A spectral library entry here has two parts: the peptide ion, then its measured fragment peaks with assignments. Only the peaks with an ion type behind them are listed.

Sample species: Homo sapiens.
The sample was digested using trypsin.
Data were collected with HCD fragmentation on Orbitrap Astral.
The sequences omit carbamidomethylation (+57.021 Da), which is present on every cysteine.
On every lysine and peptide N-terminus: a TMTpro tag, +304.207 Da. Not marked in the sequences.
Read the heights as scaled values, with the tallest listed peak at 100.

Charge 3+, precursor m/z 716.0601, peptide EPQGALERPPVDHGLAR
110.071,19(immonium H)  112.087,7(immonium R-NH3)  175.118,32(y1)  406.261,8(a1)  432.734,12(y8^2+)  434.261,9(b1)  467.264,10(internal-PQGAL)  472.257,8(y9-H2O^2+)  481.262,8(y9^2+)  553.319,100(y5)
559.312,30(y10^2+)  619.315,10(internal-PVDHGL)  668.352,11(y6)  680.376,7(y12^2+)  787.423,21(b5)  797.431,56(b12^2+)  848.460,6(y16-NH3^2+)  856.966,89(y16^2+)  864.474,8(y8)  900.518,6(b6)
943.515,16(y9-H2O)  961.522,17(y9)  1185.650,6(b8)  1413.766,6(y13-NH3)  1695.908,8(y16-NH3)
Certainty: 0.99

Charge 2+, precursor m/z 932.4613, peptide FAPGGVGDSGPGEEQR
424.286,68(a1)  452.290,48(b1)  523.318,100(b2)  618.283,33(y5)  677.404,49(b4)  734.424,57(b5)  755.325,49(y7-NH3)  772.353,59(y7)  841.375,21(y8-H2O)  842.374,54(y8-NH3)
859.400,79(y8)  1005.528,67(b8)  1031.432,34(y10)  1412.639,31(y15)
Certainty: 0.99

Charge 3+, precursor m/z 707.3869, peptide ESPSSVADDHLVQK
110.071,100(immonium H)  434.254,37(b1)  451.323,47(y1)  521.287,22(b2)  579.377,66(y2)  665.313,51(b10^2+)  678.450,47(y3)  701.713,37(p-NH3^3+)  721.851,24(b11^2+)  774.512,15(y4-NH3)
873.449,13(b6-H2O)  891.470,26(b6)  1192.572,78(b9)
Certainty: 0.99

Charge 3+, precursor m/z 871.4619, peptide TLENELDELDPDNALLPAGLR
175.118,22(y1)  305.213,18(intact tag)  327.128,24(internal-PDN)  328.113,21(internal-DPD)  345.224,10(y3)  398.165,19(internal-PDNA)  406.262,17(b1)  416.264,10(y4)  496.285,16(y5-NH3)  511.250,20(internal-PDNAL)
513.313,100(y5)  519.352,20(b2)  626.400,55(y6)  648.396,36(b3)  739.480,53(y7)  762.429,17(b4)  891.479,53(b5)  924.557,12(y9)  1039.583,7(y10)  1119.577,7(b7)
1136.643,94(y11)  1251.673,29(y12)
Certainty: 0.99

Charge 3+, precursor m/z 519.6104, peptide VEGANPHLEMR
110.071,16(immonium H)  112.086,4(immonium R-NH3)  158.091,4(y1-NH3)  175.119,23(y1)  186.087,5(internal-AN)  207.124,21(internal-PH-CO)  223.156,3(internal-HL-CO)  235.118,26(internal-PH)  243.133,7(internal-LE)  251.150,10(internal-HL)
289.132,9(y2-NH3)  305.214,7(intact tag)  306.159,50(y2)  343.175,42(y5^2+)  376.287,13(a1)  391.701,27(y6^2+)  404.281,31(b1)  417.193,3(y3-H2O)  418.174,3(y3-NH3)  435.201,23(y3)
448.720,4(y7^2+)  477.244,3(internal-PHLE)  496.760,12(b7-NH3^2+)  513.932,13(p-NH3^3+)  533.324,23(b2)  548.285,100(y4)  561.813,2(b8^2+)  590.346,57(b3)  608.288,3(internal-PHLEM)  626.332,5(b9^2+)
633.389,15(a4)  643.377,2(b4-H2O)  661.383,38(b4)  668.320,6(y5-NH3)  685.344,49(y5)  747.428,11(a5)  765.371,3(y6-NH3)  775.427,47(b5)  782.398,64(y6)  879.417,5(y7-NH3)
896.435,6(y7)  967.478,5(y8)  1024.498,14(y9)  1136.515,3(y10-NH3)  1153.536,24(y10)
Certainty: 0.99

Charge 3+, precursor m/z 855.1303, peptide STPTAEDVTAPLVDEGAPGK
183.149,12(internal-PL-CO)  211.143,21(internal-PL)  245.077,4(internal-ED)  270.143,4(internal-PTA)  282.179,4(internal-APL)  303.198,12(y3^2+)  305.213,5(intact tag)  316.114,5(internal-AED)  392.244,6(b1)  425.239,15(internal-PLVD)
451.318,7(y1)  475.285,3(b2-H2O)  493.295,21(b2)  508.341,14(y2)  514.213,6(internal-PTAED)  605.393,100(y3)  676.431,11(y4)  691.394,11(b4)  733.452,11(y5)  744.418,4(b5-H2O)
762.428,21(b5)  844.477,7(y6-H2O)  862.497,5(y6)  863.477,4(a6)  891.470,12(b6)  977.519,5(y7)  1006.497,35(b7)  1076.593,6(y8)  1077.564,5(y19-H2O^2+)  1105.569,17(b8)
1188.609,7(b9-H2O)  1206.621,6(b9)  1277.651,20(b10)  1286.724,6(y10)
Certainty: 0.99